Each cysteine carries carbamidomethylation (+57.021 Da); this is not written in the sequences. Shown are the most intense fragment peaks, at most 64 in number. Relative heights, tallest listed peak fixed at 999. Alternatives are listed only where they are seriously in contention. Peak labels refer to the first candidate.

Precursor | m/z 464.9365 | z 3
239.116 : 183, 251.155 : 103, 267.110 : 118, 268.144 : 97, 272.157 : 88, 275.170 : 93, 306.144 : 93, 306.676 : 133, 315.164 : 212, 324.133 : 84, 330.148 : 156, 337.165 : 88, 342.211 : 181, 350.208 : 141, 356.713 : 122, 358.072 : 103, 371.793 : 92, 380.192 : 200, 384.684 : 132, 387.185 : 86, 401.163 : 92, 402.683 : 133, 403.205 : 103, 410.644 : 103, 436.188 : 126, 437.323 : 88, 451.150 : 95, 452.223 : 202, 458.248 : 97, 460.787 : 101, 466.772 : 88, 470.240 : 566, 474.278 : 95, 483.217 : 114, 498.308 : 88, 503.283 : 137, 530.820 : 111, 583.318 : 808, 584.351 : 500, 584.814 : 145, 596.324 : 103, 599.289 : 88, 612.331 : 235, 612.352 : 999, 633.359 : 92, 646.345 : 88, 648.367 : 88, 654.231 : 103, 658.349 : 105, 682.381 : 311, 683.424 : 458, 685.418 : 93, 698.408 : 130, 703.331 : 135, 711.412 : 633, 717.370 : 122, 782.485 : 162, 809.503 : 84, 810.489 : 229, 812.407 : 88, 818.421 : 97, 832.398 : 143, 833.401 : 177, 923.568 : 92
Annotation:
612.35,b5
583.32,y5
711.41,b6
470.24,y4
584.35,a5
683.42,a6
682.38,y6
810.49,b7
315.16,y3-H2O
452.22,y4-H2O
380.19,int. IHE
782.49,a7
306.68,b5 2+
530.82,b9 2+
923.57,b8
498.31,b4
324.13,int. HEG
Possible sequences:
1) LIRDNVVIHEGK	very high, 99%
Precursor mass error: -0.6 ppm | Intensity explained: 52% | Bonds covered: 6 of 11 | Protein: Translation initiation factor IF-2 (infB, Q57AA0) | Species: Brucella abortus | Neutral mass: 1391.788 Da

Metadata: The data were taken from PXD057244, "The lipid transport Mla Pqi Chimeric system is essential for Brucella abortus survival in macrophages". This one is from Brucella abortus. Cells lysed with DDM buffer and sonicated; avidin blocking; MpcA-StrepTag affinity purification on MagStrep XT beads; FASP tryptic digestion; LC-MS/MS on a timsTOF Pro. The sample: material: cell lysate; extract: Strep-tag affinity pull-down of MpcA (MagStrep XT beads). Protease used: trypsin. Acquired on timsTOF Pro.